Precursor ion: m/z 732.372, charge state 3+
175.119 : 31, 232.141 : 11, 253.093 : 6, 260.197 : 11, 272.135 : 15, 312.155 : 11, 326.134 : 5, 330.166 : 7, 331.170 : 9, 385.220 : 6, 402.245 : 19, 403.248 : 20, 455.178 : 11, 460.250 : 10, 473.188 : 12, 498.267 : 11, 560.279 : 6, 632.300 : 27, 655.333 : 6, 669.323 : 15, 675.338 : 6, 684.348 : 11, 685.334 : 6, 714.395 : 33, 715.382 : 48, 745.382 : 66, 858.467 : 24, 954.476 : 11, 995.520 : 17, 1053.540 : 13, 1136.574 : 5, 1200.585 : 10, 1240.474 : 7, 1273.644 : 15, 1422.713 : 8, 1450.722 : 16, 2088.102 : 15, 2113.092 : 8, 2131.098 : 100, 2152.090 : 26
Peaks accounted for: y1 175.119, y2 232.141, y4 460.250, y6 632.300, y7 745.382, y8 858.467, y9 995.520, y9^2 498.267, b8 954.476, b9 1053.540, b10 1200.585, b11^2 669.323, b12 1450.722, b10-CH4SO 1136.574, b11-CH4SO 1273.644
Matches: {"RPK[Carbamyl]ANQSEVM[Oxidation]HIIGDVEGR": "likely", "[Carbamyl]-RPKANQSEVM[Oxidation]HIIGDVEGR": "unlikely"}
Too few site-determining ions to place the modification firmly.
Organism: Pseudomonas aeruginosa
Precursor neutral mass: 2194.094 Da

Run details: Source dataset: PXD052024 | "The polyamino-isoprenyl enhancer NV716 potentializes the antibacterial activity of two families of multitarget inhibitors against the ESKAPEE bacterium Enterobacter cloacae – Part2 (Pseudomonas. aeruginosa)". The sample comes from Pseudomonas aeruginosa BWHPSA046. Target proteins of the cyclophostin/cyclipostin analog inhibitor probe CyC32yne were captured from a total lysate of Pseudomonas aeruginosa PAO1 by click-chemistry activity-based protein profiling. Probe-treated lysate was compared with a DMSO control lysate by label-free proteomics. Digestion: trypsin. Tandem mass spectra were obtained on Q Exactive Plus. Fragments with a clear isotope pattern were recalculated as singly charged ions.